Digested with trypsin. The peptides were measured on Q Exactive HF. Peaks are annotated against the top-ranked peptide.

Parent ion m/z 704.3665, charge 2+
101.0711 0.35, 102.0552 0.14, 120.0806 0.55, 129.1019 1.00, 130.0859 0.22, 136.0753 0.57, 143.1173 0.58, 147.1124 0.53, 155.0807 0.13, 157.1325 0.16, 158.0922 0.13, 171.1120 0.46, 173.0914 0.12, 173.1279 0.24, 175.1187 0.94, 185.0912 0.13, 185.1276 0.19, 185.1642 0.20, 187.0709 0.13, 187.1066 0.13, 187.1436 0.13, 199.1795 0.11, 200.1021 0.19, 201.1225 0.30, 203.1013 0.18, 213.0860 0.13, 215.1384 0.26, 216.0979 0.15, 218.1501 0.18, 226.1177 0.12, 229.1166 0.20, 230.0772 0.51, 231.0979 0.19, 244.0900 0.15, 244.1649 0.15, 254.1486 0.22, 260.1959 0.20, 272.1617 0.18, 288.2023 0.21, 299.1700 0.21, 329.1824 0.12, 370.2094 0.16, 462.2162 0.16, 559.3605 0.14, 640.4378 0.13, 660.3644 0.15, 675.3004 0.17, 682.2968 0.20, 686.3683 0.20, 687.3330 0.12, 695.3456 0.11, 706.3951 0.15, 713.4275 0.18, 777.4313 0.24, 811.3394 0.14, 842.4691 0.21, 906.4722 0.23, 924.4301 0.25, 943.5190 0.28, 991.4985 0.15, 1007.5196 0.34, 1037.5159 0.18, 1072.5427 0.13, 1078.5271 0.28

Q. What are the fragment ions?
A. 102.0552 = imm(E); 143.1173 = a2; 158.0922 = y1-NH3; 171.1120 = b2; 175.1187 = y1; 244.1649 = a3; 254.1486 = b3-H2O; 272.1617 = b3; 559.3605 = y5; 695.3456 = prec-H2O(2+); 706.3951 = y6; 713.4275 = y7-CH4SO; 777.4313 = y7; 842.4691 = y8-CH4SO; 906.4722 = y8; 943.5190 = y9-CH4SO; 1007.5196 = y9

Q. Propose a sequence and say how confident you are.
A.
#1 GLTETEAM[Oxidation]ATIVR | 99%

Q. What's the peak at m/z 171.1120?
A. The peak at m/z 171.1120 is b2: the first 2 residues (GL), charge 1+.